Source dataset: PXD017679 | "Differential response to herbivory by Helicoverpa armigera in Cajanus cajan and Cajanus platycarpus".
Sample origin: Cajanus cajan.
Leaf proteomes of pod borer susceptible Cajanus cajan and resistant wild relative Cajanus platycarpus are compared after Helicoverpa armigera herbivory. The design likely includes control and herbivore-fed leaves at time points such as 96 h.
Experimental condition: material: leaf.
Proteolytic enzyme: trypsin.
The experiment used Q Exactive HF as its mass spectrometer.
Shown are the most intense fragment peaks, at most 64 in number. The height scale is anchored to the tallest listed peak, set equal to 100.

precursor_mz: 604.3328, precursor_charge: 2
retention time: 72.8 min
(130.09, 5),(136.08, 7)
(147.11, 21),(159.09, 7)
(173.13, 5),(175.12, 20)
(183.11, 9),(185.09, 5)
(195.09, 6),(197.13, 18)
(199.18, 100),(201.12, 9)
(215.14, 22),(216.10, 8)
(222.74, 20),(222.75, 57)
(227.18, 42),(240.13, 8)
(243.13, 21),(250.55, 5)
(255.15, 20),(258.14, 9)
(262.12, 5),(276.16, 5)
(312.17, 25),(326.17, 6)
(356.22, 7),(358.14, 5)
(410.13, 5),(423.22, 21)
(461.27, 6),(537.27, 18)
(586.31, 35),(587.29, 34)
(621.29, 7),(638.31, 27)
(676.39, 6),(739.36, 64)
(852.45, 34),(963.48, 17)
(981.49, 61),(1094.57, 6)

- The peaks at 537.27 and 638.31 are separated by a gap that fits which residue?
  The gap amounts to 101.04; the matching residue is threonine (T) at residue mass 101.05.

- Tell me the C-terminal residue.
  K = lysine.

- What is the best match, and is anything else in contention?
  * LLEITTNFEK (confidence 99%)

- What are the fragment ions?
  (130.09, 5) y1-NH3,(136.08, 7) ?
(147.11, 21) y1,(159.09, 7) ?
(173.13, 5) ?,(175.12, 20) ?
(183.11, 9) ?,(185.09, 5) ?
(195.09, 6) ?,(197.13, 18) int. IT-H2O
(199.18, 100) a2,(201.12, 9) ?
(215.14, 22) int. IT,(216.10, 8) int. TN
(222.74, 20) ?,(222.75, 57) ?
(227.18, 42) b2,(240.13, 8) ?
(243.13, 21) int. LE,(250.55, 5) ?
(255.15, 20) ?,(258.14, 9) y2-H2O
(262.12, 5) int. NF,(276.16, 5) y2
(312.17, 25) ?,(326.17, 6) ?
(356.22, 7) b3,(358.14, 5) ?
(410.13, 5) ?,(423.22, 21) y3
(461.27, 6) ?,(537.27, 18) y4
(586.31, 35) ?,(587.29, 34) ?
(621.29, 7) y5-NH3,(638.31, 27) y5
(676.39, 6) ?,(739.36, 64) y6
(852.45, 34) y7,(963.48, 17) y8-H2O
(981.49, 61) y8,(1094.57, 6) y9

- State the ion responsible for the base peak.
  At m/z 199.18 the ion is a2, which denotes the first 2 residues (LL), charge 1+, minus CO.

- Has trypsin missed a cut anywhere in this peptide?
  It has none.

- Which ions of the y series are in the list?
  y1, y2, y3, y4, y5, y6, y7, y8 and y9.